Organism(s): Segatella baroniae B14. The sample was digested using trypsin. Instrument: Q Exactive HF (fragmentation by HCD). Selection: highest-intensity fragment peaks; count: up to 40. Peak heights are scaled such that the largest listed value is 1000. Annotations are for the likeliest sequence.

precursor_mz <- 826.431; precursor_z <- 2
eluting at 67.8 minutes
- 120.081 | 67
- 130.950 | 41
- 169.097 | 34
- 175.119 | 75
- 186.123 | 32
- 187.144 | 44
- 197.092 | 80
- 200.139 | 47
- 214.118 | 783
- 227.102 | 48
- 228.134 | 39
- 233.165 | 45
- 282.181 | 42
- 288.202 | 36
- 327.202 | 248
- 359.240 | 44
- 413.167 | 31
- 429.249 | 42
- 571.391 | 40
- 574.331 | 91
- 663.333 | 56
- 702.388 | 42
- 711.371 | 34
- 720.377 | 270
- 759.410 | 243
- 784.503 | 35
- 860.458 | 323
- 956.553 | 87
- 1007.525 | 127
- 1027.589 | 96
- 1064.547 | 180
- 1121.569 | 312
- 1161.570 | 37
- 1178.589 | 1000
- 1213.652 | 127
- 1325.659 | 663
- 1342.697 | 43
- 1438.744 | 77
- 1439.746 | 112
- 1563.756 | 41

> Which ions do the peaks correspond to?
ion	m/z
Imm-F	120.081
y1	175.119
a2	186.123
b2-17	197.092
int NI-28	200.139
b2	214.118
int NI	228.134
y2	288.202
b3	327.202
y3	359.240
y5	574.331
y13^2	663.333
y6	702.388
y7	759.410
y8	860.458
y9	1007.525
y10	1064.547
y11	1121.569
y12-17	1161.570
y12	1178.589
y13	1325.659
y14	1438.744
y14 isotope	1439.746

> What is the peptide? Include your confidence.
VNIFGGGFTGQSQALR
How sure: 99%
Also possible: nothing close

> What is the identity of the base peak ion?
At m/z 1178.589 the ion is y12, which denotes the last 12 residues (GGGFTGQSQALR), charge 1+.

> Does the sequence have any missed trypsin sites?
No site was missed.